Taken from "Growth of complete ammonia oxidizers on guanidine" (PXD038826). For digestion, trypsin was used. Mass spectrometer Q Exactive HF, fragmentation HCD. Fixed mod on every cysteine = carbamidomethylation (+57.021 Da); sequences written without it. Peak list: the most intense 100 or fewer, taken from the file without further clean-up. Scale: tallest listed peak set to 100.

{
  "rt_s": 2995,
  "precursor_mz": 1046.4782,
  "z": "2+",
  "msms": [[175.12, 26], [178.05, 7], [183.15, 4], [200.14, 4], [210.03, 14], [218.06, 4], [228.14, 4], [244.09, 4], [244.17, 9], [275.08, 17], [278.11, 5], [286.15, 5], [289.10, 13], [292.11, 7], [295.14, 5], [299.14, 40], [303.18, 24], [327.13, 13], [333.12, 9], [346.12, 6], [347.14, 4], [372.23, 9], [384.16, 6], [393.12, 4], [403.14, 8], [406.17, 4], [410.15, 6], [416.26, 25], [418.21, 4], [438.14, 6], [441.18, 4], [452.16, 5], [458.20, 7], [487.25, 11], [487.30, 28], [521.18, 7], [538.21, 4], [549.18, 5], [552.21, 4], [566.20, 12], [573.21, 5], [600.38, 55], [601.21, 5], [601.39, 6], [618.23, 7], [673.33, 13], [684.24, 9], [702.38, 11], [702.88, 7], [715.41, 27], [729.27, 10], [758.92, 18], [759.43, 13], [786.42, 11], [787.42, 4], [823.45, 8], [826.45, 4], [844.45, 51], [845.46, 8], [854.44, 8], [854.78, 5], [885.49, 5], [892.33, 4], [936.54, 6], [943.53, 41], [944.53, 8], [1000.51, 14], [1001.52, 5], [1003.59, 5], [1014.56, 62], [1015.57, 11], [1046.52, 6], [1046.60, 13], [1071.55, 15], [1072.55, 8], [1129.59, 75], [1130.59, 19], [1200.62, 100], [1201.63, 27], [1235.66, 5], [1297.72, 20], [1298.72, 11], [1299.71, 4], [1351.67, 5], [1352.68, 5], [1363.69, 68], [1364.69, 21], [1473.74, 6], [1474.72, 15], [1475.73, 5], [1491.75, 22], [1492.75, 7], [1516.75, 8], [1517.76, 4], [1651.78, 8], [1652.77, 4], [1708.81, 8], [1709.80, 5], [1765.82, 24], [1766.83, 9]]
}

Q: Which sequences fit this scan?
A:
- YYGGCQYADAVEDLAIQR	99%

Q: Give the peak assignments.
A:
m/z 1200.62: y11
m/z 1129.59: y10
m/z 1363.69: y12
m/z 1014.56: y9
m/z 600.38: y5
m/z 844.45: y7
m/z 943.53: y8
m/z 299.14: a2
m/z 487.30: y4
m/z 1201.63: y11 13C
m/z 715.41: y6
m/z 175.12: y1
m/z 416.26: y3
m/z 303.18: y2
m/z 1765.82: y16
m/z 1491.75: y13
m/z 1364.69: y12 13C
m/z 1130.59: y10 13C
m/z 275.08: internal GGC
m/z 1474.72: y13-NH3
m/z 327.13: b2
m/z 289.10: internal CQ
m/z 1015.57: y9 13C
m/z 729.27: b6
m/z 1766.83: y16 13C
m/z 1651.78: y14
m/z 845.46: y7 13C
m/z 403.14: internal GGCQ
m/z 1708.81: y15
m/z 944.53: y8 13C
m/z 1492.75: y13 13C
m/z 384.16: b3
m/z 601.39: y5 13C
m/z 1473.74: y13-H2O
m/z 346.12: internal GCQ
m/z 573.21: a5
m/z 286.15: y2-NH3
m/z 1475.73: y13-NH3 13C
m/z 452.16: internal CQY
m/z 601.21: b5
m/z 1709.80: y15 13C
m/z 278.11: internal YGG
m/z 441.18: b4
m/z 892.33: b7
m/z 826.45: y7-H2O
m/z 218.06: internal GC
m/z 1652.77: y14 13C

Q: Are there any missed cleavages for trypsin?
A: No missed cleavages.

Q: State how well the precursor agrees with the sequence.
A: Calc. m/z 1046.4757, error +2.4 ppm.